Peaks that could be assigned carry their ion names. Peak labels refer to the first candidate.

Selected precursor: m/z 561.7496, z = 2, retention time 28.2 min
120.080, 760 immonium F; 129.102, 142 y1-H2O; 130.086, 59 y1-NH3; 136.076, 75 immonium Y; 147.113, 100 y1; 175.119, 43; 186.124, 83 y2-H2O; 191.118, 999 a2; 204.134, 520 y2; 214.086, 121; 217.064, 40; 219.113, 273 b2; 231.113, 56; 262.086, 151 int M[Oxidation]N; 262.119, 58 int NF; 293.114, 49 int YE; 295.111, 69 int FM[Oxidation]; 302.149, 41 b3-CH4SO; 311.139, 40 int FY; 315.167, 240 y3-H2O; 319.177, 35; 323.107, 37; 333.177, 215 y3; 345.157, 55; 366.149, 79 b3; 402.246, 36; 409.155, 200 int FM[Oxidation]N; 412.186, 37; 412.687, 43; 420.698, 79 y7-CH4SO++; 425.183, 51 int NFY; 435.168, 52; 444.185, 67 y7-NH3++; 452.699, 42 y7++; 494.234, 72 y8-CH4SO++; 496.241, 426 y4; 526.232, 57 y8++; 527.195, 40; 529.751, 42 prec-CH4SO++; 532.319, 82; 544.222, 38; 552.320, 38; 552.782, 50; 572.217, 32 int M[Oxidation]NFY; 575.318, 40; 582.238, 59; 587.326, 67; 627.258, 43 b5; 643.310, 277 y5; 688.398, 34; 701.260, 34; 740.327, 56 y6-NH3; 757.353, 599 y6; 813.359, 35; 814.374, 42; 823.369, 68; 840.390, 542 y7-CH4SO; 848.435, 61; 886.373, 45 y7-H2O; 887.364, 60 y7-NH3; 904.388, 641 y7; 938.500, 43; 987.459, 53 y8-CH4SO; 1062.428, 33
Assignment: AFM[Oxidation]NFYEGK, 0.99
Mods: oxidation on M3
Theoretical neutral mass: 1121.4852 Da
Intensity explained: 85%
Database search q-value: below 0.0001
Protein: Amidophosphoribosyltransferase (Fjoh_1130, A5FKV7)
Organism: Flavobacterium johnsoniae
Stretches of unproven order: none

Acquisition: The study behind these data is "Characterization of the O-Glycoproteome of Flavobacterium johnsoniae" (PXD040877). The origin of the sample is Flavobacterium johnsoniae UW101. The sample: strain: UW101; extract: SDS-PAGE gel bands, trypsin digest. Proteins were proteolysed with trypsin. Mass spectrometer: Orbitrap Fusion Lumos.